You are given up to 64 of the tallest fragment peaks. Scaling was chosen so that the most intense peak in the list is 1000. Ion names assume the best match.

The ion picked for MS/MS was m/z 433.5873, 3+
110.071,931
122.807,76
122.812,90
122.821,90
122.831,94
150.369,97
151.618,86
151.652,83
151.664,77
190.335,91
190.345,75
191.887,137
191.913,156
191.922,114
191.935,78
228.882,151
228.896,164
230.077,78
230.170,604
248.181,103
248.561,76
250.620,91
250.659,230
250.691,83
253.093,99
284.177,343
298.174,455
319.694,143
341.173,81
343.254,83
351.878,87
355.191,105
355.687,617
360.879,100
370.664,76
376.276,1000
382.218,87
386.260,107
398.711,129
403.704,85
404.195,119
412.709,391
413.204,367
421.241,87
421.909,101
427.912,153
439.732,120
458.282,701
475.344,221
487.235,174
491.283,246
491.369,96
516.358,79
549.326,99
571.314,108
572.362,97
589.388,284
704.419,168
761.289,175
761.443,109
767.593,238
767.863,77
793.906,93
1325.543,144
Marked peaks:
y1 +K[+229.1629]	376.276
y2 +V	475.344
y3 +N	589.388
y4 +D	704.419
y5 2+ +H	421.241
b1 +[+229.1629]-L	343.254
b2 +D	458.282
b3 2+ +H	298.174
b4 2+ +D	355.687
b5 2+ +N	412.709
y3-NH3	572.362
b5-H2O 2+	403.704
b5-NH3 2+	404.195
p-NH3 3+	427.912
int(DN)	230.077
int(DH)	253.093
imm H	110.071
intact tag	230.170
Proposed sequence: [+229.1629]-LDHDNVK[+229.1629] (99%)
PTMs: a TMT 6/10/11-plex tag on the N-terminus and a TMT 6/10/11-plex tag on K7 | Molecular formula: C51[13C]8H97N13[15N]2O17 | Mass error: +0.4 ppm | Backbone bonds with an ion: 6 of 6 | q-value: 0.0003 | Order taken from the database: none

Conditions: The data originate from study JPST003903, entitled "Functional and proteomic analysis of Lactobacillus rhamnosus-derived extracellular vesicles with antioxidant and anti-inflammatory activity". Species sampled: Lacticaseibacillus rhamnosus. Sample details: strain: BS-Pro-8 (KCTC 15876BP); material: bacterial vesicles (extracellular vesicles and cell-derived vesicles, pooled); method: TMT 6-plex, nano-LC C18, Orbitrap Exploris 480; tmt channels: extracellular vesicles and cell-derived vesicles. Proteins were proteolysed with trypsin. Fragmentation was done with HCD.